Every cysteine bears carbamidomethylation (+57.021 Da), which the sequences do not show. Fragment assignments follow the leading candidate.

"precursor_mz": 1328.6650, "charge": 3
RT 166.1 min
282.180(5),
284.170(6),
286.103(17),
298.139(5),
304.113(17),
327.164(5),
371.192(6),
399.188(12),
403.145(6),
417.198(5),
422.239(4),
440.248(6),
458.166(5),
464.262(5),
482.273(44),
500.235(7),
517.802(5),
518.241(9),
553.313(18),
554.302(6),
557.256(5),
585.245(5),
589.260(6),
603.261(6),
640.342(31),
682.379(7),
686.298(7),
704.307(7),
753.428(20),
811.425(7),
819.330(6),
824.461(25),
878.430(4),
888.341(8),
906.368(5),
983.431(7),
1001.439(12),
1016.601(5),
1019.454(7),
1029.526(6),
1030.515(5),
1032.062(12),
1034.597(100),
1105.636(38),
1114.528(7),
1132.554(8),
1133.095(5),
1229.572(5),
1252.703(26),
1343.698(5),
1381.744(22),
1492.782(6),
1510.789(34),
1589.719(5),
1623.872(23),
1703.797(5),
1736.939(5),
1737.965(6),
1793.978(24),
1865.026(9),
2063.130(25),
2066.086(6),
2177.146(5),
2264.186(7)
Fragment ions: y2+ 284.170 | y4+ 482.273 | y5+ 553.313 | y6+ 640.342 | y7+ 753.428 | y8+ 824.461 | y10+ 1034.597 | y10++ 517.802 | y11+ 1105.636 | y12+ 1252.703 | y13+ 1381.744 | y14+ 1510.789 | y15+ 1623.872 | y16+ 1736.939 | y17+ 1793.978 | y18+ 1865.026 | y20+ 2063.130 | y20++ 1032.062 | y21+ 2177.146 | y22+ 2264.186 | b3+ 304.113 | b4+ 417.198 | b5+ 518.241 | b7+ 704.307 | b8+ 819.330 | b9+ 906.368 | b10+ 1019.454 | y4-H2O+ 464.262 | y13-H2O++ 682.379 | y14-H2O+ 1492.782 | b3-H2O+ 286.103 | b4-H2O+ 399.188 | b5-H2O+ 500.235 | b6-H2O+ 557.256 | b7-H2O+ 686.298 | b10-H2O+ 1001.439 | b11-H2O+ 1114.528 | int. API 282.180 | int. PTAG 327.164 | int. TGED 403.145 | int. PTAGL 440.248
Matches:
1) TDSLTGEDSLLDCSLLSNPTAGLLEEFAPIALSAPTHK - firm
Mods: only the fixed ones
Calculated mass: 3982.9721 Da
Cleavages seen: 25 of 37
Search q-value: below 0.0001
Source protein: AP2-associated protein kinase 1 (Aak1, Q3UHJ0)
Protein positions: 854-891
Protein's organism: Mus musculus
Measured neutral mass: 3982.973 Da

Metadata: The sample originates from Mus musculus. Conditions of this sample: material: whole brain; genotype: wild type (Grb2 fl/fl control). Digestion of the proteins employed trypsin. Mass spectrometer Q Exactive Plus, fragmentation HCD.